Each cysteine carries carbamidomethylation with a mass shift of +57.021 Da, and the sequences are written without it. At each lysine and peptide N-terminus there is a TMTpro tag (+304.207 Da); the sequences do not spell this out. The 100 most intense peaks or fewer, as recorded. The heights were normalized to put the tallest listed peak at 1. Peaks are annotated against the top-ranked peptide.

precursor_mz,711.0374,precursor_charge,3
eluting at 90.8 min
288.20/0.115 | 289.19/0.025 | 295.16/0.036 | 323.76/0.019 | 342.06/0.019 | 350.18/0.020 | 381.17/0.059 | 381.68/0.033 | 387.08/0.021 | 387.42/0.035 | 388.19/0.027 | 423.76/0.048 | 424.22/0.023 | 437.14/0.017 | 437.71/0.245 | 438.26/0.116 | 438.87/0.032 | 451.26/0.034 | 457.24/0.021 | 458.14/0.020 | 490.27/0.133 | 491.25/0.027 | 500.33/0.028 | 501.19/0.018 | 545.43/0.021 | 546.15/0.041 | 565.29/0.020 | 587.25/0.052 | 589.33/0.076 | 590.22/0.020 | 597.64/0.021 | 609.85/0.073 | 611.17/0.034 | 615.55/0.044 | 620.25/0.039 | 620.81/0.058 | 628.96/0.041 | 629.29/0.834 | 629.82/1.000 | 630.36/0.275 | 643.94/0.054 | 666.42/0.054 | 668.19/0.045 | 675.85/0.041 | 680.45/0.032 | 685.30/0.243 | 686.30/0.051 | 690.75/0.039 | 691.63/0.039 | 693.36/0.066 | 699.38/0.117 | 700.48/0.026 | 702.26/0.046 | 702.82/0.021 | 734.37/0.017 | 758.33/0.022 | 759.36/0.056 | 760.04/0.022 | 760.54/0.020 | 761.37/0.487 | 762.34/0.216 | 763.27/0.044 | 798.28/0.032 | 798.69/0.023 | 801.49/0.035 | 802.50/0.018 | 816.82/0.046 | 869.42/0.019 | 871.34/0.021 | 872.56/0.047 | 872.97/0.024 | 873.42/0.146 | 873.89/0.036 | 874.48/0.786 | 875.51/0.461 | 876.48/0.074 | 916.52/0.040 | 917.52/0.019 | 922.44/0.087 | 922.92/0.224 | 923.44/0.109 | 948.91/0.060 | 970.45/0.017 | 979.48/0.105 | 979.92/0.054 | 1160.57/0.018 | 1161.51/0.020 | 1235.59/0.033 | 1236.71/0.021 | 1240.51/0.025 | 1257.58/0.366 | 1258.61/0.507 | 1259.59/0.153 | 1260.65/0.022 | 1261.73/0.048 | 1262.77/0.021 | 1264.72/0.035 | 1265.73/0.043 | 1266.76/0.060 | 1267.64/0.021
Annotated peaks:
ion	m/z
y2	288.20
y4	500.33
y6	801.49
y7	916.52
y9	1160.57
y10	1257.58
y10++	629.29
b3	490.27
b4	589.33
b6	761.37
b7	874.48
b7++	437.71
b14++	873.42
b15++	922.92
b16++	979.48
b3 isotope	491.25
b4 isotope	590.22
b6 isotope	762.34
y6 isotope	802.50
b7 isotope	875.51
y7 isotope	917.52
Putative IDs:
1. GGAVGDIPDEDWDLVLR	0.99
Molecular formula: C88[13C]7H148N22[15N]2O31
Precursor error: -0.7 ppm
Share of listed intensity explained: 47%
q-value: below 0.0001
From protein: 3-oxoacyl-[acyl-carrier protein] reductase (KY5_0757c, A0A291Q2R5)
Location: 89-105
Measured neutral mass: 2130.090 Da
Residues whose order the peaks leave open: G1-A3, G5-D6, D9-E10, W12-D13

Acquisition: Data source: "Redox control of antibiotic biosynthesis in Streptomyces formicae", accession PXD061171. The sample was sourced from Streptomyces formicae. The sample: material: whole-cell biomass; medium: SFM agar; time: 5 days growth. Proteins were proteolysed with trypsin. The peptide ions were fragmented by CID; the mass spectrometer was Orbitrap Eclipse. MS2 resolution: low (0.5 m/z tolerance).